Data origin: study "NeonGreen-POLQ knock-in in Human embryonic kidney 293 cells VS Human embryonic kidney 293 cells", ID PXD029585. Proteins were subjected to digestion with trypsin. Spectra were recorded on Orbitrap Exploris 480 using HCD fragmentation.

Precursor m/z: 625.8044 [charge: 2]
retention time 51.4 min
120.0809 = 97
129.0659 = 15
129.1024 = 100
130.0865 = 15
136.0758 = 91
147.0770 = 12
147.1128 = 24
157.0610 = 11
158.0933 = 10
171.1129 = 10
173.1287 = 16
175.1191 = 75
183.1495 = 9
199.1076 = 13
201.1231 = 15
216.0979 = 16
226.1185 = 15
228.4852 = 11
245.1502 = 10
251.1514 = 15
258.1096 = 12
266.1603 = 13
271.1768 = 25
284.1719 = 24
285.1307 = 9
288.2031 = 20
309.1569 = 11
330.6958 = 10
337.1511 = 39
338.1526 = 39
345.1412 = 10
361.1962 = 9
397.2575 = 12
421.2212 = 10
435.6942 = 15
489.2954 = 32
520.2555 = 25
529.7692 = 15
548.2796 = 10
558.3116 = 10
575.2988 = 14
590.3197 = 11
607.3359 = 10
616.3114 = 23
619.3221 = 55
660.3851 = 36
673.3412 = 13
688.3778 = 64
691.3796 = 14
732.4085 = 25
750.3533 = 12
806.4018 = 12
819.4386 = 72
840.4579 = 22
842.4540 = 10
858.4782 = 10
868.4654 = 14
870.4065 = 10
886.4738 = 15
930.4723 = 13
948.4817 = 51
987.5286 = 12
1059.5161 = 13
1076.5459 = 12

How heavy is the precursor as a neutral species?
It is 1249.594 Da, since (m/z − 1.00728) × 2 gives that value.

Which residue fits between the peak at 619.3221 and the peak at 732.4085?
Peak-to-peak difference 113.0864; matches leucine or isoleucine (L/I), residue mass 113.0841.

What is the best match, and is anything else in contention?
SSQESIVCELR
Assignment confidence: near certain, 99%

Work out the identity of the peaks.
147.0770 = a2, 157.0610 = b2-H2O, 158.0933 = y1-NH3, 175.1191 = y1, 271.1768 = y2-NH3, 288.2031 = y2, 345.1412 = int SQE, 520.2555 = y4, 529.7692 = y9-H2O^2, 619.3221 = y5, 732.4085 = y6, 819.4386 = y7, 930.4723 = y8-H2O, 948.4817 = y8, 1059.5161 = y9-NH3, 1076.5459 = y9

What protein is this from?
CDKN2A-interacting protein (CDKN2AIP, Q9NXV6), residues 496 to 506.

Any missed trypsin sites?
Missed sites: 0.